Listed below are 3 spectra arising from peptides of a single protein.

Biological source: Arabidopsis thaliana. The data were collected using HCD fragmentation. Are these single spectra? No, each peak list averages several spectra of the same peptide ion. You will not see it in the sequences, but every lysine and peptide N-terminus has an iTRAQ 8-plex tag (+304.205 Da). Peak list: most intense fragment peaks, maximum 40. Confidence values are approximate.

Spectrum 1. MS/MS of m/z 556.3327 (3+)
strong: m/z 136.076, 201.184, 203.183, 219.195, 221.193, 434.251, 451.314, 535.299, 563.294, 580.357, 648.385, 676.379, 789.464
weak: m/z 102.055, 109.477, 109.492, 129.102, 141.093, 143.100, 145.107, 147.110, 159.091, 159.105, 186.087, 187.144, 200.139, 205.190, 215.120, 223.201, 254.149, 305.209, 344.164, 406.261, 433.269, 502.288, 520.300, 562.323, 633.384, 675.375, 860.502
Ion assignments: {"451.31": "y1", "580.36": "y2", "434.25": "b1", "563.29": "b2", "676.38": "b3", "789.46": "b4", "860.50": "b5", "406.26": "a1", "535.30": "a2", "648.39": "a3", "186.09": "internal AN", "102.06": "imm. E", "305.21": "whole tag"}
Sequence: EEIIANLEK
ID confidence: 0.99
Not ruled out: -

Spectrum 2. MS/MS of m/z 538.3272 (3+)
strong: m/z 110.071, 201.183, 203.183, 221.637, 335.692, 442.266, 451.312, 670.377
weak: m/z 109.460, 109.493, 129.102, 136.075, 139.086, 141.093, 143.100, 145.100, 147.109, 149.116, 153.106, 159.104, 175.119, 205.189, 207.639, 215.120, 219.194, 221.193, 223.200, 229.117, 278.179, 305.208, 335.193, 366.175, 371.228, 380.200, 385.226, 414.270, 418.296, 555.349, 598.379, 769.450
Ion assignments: {"451.31": "y1", "598.38": "y2", "442.27": "b1", "221.64": "b1^2", "555.35": "b2", "278.18": "b2^2", "670.38": "b3", "335.69": "b3^2", "769.45": "b4", "385.23": "b4^2", "414.27": "a1", "229.12": "internal LD", "110.07": "imm. H", "305.21": "whole tag"}
Sequence: HLDVVFFK
ID confidence: 0.99
Not ruled out: -

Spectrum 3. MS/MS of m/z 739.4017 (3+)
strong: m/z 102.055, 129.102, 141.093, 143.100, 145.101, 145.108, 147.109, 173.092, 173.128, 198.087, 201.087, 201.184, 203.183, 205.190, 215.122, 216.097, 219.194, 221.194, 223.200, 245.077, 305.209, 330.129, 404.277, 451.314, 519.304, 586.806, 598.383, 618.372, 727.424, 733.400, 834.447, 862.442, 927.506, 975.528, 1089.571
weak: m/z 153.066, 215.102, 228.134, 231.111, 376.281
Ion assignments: {"451.31": "y1", "598.38": "y2", "727.42": "y3", "927.51": "y5", "404.28": "b1", "519.30": "b2", "618.37": "b3", "733.40": "b4", "862.44": "b5", "975.53": "b6", "1089.57": "b7", "376.28": "a1", "834.45": "a5", "173.09": "internal AE-CO", "198.09": "internal NT-H2O", "201.09": "internal AE", "215.10": "internal DV", "216.10": "internal NT", "228.13": "internal LN", "245.08": "internal DE", "330.13": "internal DVD", "102.06": "imm. E", "305.21": "whole tag"}
Sequence: VDVDELNTVAEEFK
ID confidence: 0.99
Not ruled out: -

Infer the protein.
Thioredoxin H3 (TRX3, Q42403).

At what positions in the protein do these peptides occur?
HLDVVFFK (56-63), VDVDELNTVAEEFK (64-77), EEIIANLEK (102-110).

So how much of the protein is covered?
26% of the protein: 31 of 118 residues.